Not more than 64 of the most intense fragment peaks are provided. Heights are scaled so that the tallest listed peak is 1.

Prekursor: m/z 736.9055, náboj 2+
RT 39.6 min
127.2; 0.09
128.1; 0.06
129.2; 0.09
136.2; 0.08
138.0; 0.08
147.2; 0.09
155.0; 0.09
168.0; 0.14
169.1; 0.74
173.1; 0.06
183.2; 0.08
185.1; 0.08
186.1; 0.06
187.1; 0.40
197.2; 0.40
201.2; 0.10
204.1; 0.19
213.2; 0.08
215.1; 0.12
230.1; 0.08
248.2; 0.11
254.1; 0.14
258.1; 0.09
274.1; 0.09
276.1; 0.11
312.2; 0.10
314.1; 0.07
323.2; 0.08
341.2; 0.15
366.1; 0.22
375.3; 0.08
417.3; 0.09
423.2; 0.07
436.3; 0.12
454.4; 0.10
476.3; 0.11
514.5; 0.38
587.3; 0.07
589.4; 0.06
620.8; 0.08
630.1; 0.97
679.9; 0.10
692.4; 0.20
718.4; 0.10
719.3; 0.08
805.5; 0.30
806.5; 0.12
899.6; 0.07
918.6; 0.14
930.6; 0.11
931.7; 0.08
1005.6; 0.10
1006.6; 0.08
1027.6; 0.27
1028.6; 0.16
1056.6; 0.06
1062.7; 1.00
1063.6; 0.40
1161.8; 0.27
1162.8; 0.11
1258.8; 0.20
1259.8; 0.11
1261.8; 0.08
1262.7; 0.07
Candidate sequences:
* DVPVGSIICITVEK, probability 99%
Molecular formula: C65H113N15O21S
Calculated mass: 1471.7956 Da
Backbone bonds with an ion: 12 of 13
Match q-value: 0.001
Species: Mus musculus
Observed mass: 1471.796 Da
Stretches of unproven order: D1-V2
Ion assignments:
127.2; 0.09 unassigned
128.1; 0.06 unassigned
129.2; 0.09 y1-H2O
136.2; 0.08 unassigned
138.0; 0.08 unassigned
147.2; 0.09 y1
155.0; 0.09 unassigned
168.0; 0.14 unassigned
169.1; 0.74 unassigned
173.1; 0.06 unassigned
183.2; 0.08 unassigned
185.1; 0.08 unassigned
186.1; 0.06 unassigned
187.1; 0.40 a2
197.2; 0.40 b2-H2O
201.2; 0.10 unassigned
204.1; 0.19 unassigned
213.2; 0.08 unassigned
215.1; 0.12 b2
230.1; 0.08 unassigned
248.2; 0.11 unassigned
254.1; 0.14 unassigned
258.1; 0.09 y2-H2O
274.1; 0.09 unassigned
276.1; 0.11 y2
312.2; 0.10 b3
314.1; 0.07 unassigned
323.2; 0.08 unassigned
341.2; 0.15 unassigned
366.1; 0.22 unassigned
375.3; 0.08 y3
417.3; 0.09 unassigned
423.2; 0.07 unassigned
436.3; 0.12 unassigned
454.4; 0.10 unassigned
476.3; 0.11 y4
514.5; 0.38 unassigned
587.3; 0.07 unassigned
589.4; 0.06 y5
620.8; 0.08 unassigned
630.1; 0.97 y12++
679.9; 0.10 unassigned
692.4; 0.20 y6
718.4; 0.10 unassigned
719.3; 0.08 unassigned
805.5; 0.30 y7
806.5; 0.12 y7 isotope
899.6; 0.07 unassigned
918.6; 0.14 y8
930.6; 0.11 unassigned
931.7; 0.08 unassigned
1005.6; 0.10 y9
1006.6; 0.08 y9 isotope
1027.6; 0.27 unassigned
1028.6; 0.16 unassigned
1056.6; 0.06 unassigned
1062.7; 1.00 y10
1063.6; 0.40 y10 isotope
1161.8; 0.27 y11
1162.8; 0.11 y11 isotope
1258.8; 0.20 y12
1259.8; 0.11 y12 isotope
1261.8; 0.08 unassigned
1262.7; 0.07 unassigned

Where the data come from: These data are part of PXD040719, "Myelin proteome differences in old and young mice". The biological source of the sample is Mus musculus. Conditions of this sample: strain: C57BL/6J; material: sciatic nerve myelin fraction (pooled nerves); extract: myelin isolated by sucrose gradient ultracentrifugation. Digestion protease: trypsin. Fragmentation: HCD; instrument: Orbitrap Fusion Lumos. Fragment tolerance: 0.5 m/z.